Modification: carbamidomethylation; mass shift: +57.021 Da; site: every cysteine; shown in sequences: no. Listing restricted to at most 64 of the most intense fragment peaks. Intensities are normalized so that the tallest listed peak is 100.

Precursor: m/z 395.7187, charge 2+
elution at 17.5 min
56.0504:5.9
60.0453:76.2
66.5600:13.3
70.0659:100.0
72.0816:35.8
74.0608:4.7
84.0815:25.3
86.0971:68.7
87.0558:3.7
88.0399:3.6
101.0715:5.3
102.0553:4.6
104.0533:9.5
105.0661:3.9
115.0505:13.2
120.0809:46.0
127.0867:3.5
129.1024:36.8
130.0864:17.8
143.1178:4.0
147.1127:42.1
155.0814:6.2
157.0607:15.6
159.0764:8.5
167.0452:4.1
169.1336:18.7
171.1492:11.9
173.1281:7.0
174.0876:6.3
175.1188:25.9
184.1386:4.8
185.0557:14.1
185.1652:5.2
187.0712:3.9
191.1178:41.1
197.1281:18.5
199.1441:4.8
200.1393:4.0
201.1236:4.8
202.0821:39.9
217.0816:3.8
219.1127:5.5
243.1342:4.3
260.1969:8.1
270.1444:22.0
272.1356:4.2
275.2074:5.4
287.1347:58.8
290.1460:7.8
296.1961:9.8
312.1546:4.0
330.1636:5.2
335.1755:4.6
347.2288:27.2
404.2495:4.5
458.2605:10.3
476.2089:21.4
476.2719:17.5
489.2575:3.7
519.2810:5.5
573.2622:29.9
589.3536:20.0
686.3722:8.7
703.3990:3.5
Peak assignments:
a1 60.05
imm K-17 84.08
imm L/I 86.10
imm N 87.06
imm E 102.06
y1-18 129.10
y1-17 130.09
y1 147.11
a2 174.09
b2-17 185.06
b2 202.08
y2 260.20
IES-18 internal 312.15
IES internal 330.16
y3 347.23
y4-18 458.26
y4 476.27
y5 589.35
y6-17 686.37
y6 703.40
Candidates, best first:
  SNIESLK (very high, 99%)
PTMs: none
Error: -0.5 ppm
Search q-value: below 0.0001
Protein: DUF4139 domain-containing protein (MXAN_0657, Q1DEJ8)
Residues whose order the peaks leave open: none

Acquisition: Species: Myxococcus xanthus DK 1622. Protease: trypsin. The instrument used was Q Exactive.